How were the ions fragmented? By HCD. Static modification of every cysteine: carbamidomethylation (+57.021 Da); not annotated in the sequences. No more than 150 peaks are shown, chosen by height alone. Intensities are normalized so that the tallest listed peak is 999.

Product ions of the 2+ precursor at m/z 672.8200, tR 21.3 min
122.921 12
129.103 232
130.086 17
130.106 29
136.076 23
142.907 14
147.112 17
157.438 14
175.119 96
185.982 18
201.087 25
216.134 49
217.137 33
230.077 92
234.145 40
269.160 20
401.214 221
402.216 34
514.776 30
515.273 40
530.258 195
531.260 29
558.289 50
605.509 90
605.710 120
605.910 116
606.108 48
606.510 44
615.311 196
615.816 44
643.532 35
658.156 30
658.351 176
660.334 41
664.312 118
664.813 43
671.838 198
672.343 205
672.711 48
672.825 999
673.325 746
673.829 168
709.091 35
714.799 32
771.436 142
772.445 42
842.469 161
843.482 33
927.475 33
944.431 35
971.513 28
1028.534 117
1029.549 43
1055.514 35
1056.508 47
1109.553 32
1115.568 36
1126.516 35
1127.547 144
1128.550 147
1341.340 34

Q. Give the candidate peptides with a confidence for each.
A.
* DNSGEALKEPER: 0.90

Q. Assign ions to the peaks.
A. precursor^2 at 672.825 | precursor^2 M+1 at 673.325 | y3 at 401.214 | y11^2 at 615.311 | y4 at 530.258 | y5 at 658.351 | precursor^2 M+2 at 673.829 | y7 at 842.469 | y6 at 771.436 | precursor-17^2 at 664.312 | y9 at 1028.534 | y1 at 175.119 | b2 at 230.077 | y10^2 at 558.289 | y11^2 M+1 at 615.816 | precursor-17^2 M+1 at 664.813 | y6 M+1 at 772.445 | y10 at 1115.568 | b9 at 944.431 | y3 M+1 at 402.216 | y9^2 at 514.776 | y4 M+1 at 531.260 | y8 at 971.513 | int(EA) at 201.087

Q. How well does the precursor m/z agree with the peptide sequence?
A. m/z calculated: 672.8231. Resulting error: -4.7 ppm.